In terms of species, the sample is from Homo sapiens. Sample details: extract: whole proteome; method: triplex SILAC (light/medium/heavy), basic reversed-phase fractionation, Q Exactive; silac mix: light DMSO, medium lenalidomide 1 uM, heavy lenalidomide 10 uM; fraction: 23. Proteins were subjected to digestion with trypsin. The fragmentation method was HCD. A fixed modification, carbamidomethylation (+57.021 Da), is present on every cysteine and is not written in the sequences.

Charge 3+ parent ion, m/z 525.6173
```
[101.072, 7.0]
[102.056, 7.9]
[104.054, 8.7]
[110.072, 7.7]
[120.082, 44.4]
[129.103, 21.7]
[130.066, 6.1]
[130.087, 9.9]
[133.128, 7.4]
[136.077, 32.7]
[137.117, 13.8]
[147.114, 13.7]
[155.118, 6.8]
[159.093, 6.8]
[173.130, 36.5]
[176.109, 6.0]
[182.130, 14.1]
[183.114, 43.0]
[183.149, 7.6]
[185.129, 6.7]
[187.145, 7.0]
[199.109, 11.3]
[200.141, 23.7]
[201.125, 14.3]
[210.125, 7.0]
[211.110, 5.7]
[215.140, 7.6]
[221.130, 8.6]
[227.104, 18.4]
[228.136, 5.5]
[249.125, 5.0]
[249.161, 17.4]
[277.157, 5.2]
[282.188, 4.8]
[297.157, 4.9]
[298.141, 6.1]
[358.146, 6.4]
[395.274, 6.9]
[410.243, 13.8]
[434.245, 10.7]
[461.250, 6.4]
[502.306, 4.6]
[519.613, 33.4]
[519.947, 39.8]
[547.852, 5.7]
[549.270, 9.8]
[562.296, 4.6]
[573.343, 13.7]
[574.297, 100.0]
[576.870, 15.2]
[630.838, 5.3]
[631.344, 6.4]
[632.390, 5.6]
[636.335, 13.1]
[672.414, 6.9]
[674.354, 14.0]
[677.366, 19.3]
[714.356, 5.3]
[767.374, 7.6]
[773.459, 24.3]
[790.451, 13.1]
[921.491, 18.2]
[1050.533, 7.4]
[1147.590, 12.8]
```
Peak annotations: 101.072 -> a1, 102.056 -> Imm-E, 104.054 -> Imm-M, 129.103 -> y1-H2O, 130.087 -> y1-NH3, 147.114 -> y1, 159.093 -> Imm-W, 173.130 -> internal SL-CO, 183.114 -> internal SL-H2O, 199.109 -> internal PE-CO, 200.141 -> a2, 201.125 -> internal SL, 210.125 -> b2-H2O, 211.110 -> b2-NH3, 227.104 -> internal PE, 228.136 -> b2, 297.157 -> b3-H2O, 298.141 -> b3-NH3, 358.146 -> internal PEM, 410.243 -> b4-H2O, 434.245 -> y3, 461.250 -> y7²⁺, 519.613 -> parent-H2O³⁺, 519.947 -> parent-H2O³⁺+i, 549.270 -> y4, 562.296 -> b10-H2O²⁺, 574.297 -> y9²⁺, 630.838 -> y10²⁺, 631.344 -> y10²⁺+i, 636.335 -> b6-H2O, 674.354 -> y11²⁺, 677.366 -> y5, 714.356 -> internal PEMIKD, 767.374 -> b7-H2O, 790.451 -> y6, 921.491 -> y7, 1050.533 -> y8, 1147.590 -> y9
Call: QVSLPEMIKDWTK (99%)
Modified residues: none
Monoisotopic mass: 1573.8174 Da
Error: +8.0 ppm
Share of listed intensity explained: 67%
Bonds covered: 10 of 12
Protein: Sterile alpha motif domain-containing protein 9-like (SAMD9L, Q8IVG5)
Species: Homo sapiens
Precursor neutral mass: 1573.830 Da